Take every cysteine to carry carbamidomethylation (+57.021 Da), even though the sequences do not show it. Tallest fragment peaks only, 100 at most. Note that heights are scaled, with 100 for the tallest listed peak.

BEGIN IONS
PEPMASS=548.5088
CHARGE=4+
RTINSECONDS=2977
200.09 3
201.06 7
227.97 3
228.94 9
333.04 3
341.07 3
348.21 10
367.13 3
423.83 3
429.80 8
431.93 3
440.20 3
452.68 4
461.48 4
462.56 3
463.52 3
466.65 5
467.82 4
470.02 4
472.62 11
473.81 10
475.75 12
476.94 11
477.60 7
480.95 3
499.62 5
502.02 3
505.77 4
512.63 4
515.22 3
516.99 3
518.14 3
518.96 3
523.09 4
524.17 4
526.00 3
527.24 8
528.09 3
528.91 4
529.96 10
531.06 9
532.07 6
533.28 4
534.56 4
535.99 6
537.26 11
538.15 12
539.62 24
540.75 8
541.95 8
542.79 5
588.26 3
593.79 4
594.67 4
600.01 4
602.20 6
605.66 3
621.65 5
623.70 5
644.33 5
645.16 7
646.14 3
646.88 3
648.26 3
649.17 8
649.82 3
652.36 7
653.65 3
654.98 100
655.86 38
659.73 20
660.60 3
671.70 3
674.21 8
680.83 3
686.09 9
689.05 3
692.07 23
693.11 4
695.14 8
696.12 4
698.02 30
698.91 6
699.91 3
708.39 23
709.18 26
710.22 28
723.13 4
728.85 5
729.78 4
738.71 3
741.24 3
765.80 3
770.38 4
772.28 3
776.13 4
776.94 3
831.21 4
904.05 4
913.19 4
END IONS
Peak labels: 367.13 [y3 +YGK] | 529.96 [y4 +Y] | 645.16 [y5 +D] | 776.13 [y6 +M] | 654.98 [y17³⁺] | 698.02 [y18³⁺ +E] | 228.94 [b2 +VE] | 524.17 [b5 +TGH] | 710.22 [b7 +AD] | 537.26 [b10²⁺ +LIH] | 708.39 [b13²⁺ +DVQ] | 472.62 [b13³⁺] | 692.07 [b7-H2O or y18-H2O³⁺] | 646.14 [y5 iso1]
Peptide call: VETGHADLIHDVQMDYYGK, probability 99%
Modified residues: none; Monoisotopic mass: 2190.0052 Da; Cleavages seen: 9 of 18; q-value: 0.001; Measured neutral mass: 2190.006 Da; Stretches of unproven order: T3-H5, A6-D7, L8-H10, D11-Q13, Y17-K19

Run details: Proteolysis: trypsin. How were the ions fragmented? By CID. Fragment tolerance: 0.5 m/z.